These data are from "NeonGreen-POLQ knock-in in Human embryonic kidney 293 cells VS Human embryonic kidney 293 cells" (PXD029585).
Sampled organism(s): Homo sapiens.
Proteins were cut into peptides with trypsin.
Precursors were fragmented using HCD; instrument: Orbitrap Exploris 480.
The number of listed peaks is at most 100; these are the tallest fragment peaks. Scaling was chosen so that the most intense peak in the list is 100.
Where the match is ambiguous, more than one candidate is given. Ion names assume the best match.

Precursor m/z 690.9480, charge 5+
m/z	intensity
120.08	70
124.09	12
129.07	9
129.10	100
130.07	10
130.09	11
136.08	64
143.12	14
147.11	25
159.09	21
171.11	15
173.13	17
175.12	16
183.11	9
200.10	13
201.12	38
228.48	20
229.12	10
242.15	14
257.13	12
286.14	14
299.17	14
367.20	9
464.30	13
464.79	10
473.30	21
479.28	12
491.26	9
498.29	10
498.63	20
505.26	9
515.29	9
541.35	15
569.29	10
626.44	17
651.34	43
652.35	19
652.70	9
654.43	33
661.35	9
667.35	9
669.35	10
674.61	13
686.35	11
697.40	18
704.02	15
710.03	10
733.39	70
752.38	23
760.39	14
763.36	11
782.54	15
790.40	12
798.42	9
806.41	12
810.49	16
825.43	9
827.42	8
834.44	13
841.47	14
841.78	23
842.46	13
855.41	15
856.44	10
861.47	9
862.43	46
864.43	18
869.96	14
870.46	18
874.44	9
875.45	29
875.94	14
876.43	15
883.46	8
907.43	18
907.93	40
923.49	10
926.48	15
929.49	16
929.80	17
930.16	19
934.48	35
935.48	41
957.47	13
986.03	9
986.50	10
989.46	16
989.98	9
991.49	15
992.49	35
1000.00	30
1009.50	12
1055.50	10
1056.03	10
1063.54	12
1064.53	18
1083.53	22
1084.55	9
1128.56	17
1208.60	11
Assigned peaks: 147.11: y1; 760.39: y6; 834.44: y14 2+; 869.96: y15 2+; 934.48: y16 2+; 1000.00: y17 2+; 752.38: y20 3+; 242.15: b2; 299.17: b3; 669.35: b6; 1083.53: b10; 129.10: y1-H2O; 130.09: y1-NH3; 790.40: y13-NH3 2+; 991.49: y17-NH3 2+; 870.46: y15 2+ M+1
Best hit: LQGLQEEGLDLGAQMEAARPLVQENPNHQHK
Probability correct: 90%
Elemental formula: C146H236N46O49S
Theoretical neutral mass: 3449.7110 Da
Precursor mass error: -2.1 ppm
Matched intensity: 20%
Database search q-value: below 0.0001
Protein: Nesprin-3 (SYNE3, Q6ZMZ3)
Location: 591-621
Observed mass: 3449.704 Da
Order not shown by the fragments: L1-Q2, L4-E6, E7-D10, G12-Q14, A18-N25, P26-H30